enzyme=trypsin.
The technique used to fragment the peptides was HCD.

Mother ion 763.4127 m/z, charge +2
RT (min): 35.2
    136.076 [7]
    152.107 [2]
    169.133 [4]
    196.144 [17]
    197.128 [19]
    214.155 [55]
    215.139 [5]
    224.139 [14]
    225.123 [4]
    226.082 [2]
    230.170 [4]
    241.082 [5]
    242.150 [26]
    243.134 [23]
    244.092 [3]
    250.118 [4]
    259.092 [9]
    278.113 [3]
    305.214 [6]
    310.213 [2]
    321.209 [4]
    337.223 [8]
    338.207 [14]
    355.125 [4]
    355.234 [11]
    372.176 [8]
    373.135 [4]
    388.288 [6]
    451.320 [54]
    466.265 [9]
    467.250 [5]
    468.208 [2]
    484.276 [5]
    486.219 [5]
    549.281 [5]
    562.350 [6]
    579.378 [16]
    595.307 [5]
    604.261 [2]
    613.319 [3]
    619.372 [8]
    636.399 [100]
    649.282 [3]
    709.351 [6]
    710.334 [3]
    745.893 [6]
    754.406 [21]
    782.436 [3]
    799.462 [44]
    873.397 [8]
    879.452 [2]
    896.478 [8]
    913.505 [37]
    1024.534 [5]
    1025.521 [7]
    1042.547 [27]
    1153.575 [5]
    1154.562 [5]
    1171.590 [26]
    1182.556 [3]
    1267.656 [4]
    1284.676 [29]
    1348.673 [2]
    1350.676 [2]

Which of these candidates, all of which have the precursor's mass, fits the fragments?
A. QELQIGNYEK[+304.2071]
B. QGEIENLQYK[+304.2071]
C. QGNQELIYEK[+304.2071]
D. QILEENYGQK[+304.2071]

Select D (QILEENYGQK[+304.2071]). Matching the b and y ions to the spectrum gives 1 for A, 1 for B, 1 for C and 12 for D.

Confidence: 99%
Peak labels: 136.076 is immonium Y, 214.155 is a2+, 215.139 is int(LE-CO), 224.139 is b2-H2O+, 225.123 is b2-NH3+, 226.082 is int(EN-H2O), 241.082 is int(EE-H2O), 242.150 is b2+, 243.134 is int(LE), 244.092 is int(EN), 250.118 is int(NY-CO), 259.092 is int(EE), 278.113 is int(NY), 305.214 is whole tag, 337.223 is b3-H2O+, 338.207 is b3-NH3+, 355.125 is int(EEN-H2O), 355.234 is b3+, 372.176 is int(LEE), 373.135 is int(EEN), 451.320 is y1+, 466.265 is b4-H2O+, 467.250 is b4-NH3+, 484.276 is b4+, 486.219 is int(LEEN), 562.350 is y2-NH3+, 579.378 is y2+, 595.307 is b5-H2O+, 613.319 is b5+, 619.372 is y3-NH3+, 636.399 is y3+, 709.351 is b6-H2O+, 710.334 is b6-NH3+, 754.406 is parent-H2O++, 782.436 is y4-NH3+, 799.462 is y4+, 873.397 is b7-NH3+, 896.478 is y5-NH3+, 913.505 is y5+, 1024.534 is y6-H2O+, 1025.521 is y6-NH3+, 1042.547 is y6+, 1153.575 is y7-H2O+, 1154.562 is y7-NH3+, 1171.590 is y7+, 1267.656 is y8-NH3+, 1284.676 is y8+